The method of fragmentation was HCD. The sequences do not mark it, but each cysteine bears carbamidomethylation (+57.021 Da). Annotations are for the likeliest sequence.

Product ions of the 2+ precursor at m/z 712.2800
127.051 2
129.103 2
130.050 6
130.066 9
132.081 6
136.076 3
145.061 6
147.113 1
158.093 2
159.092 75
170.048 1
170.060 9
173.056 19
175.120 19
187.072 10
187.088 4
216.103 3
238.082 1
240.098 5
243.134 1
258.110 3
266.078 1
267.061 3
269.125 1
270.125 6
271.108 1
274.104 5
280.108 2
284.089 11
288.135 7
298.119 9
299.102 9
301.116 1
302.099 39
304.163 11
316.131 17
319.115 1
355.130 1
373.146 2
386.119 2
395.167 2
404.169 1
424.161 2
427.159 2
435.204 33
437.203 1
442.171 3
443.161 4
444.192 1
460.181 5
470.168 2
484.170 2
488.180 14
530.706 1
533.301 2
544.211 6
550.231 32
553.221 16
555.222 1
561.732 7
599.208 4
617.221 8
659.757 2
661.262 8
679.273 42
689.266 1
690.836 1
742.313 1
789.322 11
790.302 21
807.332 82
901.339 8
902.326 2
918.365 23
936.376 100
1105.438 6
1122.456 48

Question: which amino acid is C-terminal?
Arginine (R)

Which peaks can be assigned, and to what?
- y1, 175.120
- y2, 304.163
- y3, 435.204
- y4, 550.231
- y5, 679.273
- y6, 807.332
- y6^2, 404.169
- y7, 936.376
- y8, 1122.456
- y8^2, 561.732
- b2, 173.056
- b3, 302.099
- b4, 488.180
- b5, 617.221
- y1-NH3, 158.093
- y5-H2O, 661.262
- y6-H2O, 789.322
- y6-NH3, 790.302
- y6-H2O^2, 395.167
- y7-H2O, 918.365
- y7-NH3^2, 460.181
- y8-NH3, 1105.438
- y8-NH3^2, 553.221
- b3-H2O, 284.089
- b4-H2O, 470.168
- b5-H2O, 599.208
- a2, 145.061
- a3, 274.104
- GE internal, 187.072
- EQ-H2O internal, 240.098
- EQ internal, 258.110
- EW-CO internal, 288.135
- EW-H2O internal, 298.119
- EW internal, 316.131
- WEQ internal, 444.192
- imm. W, 159.092

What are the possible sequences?
DGEWEQEDMER
Certainty: 99%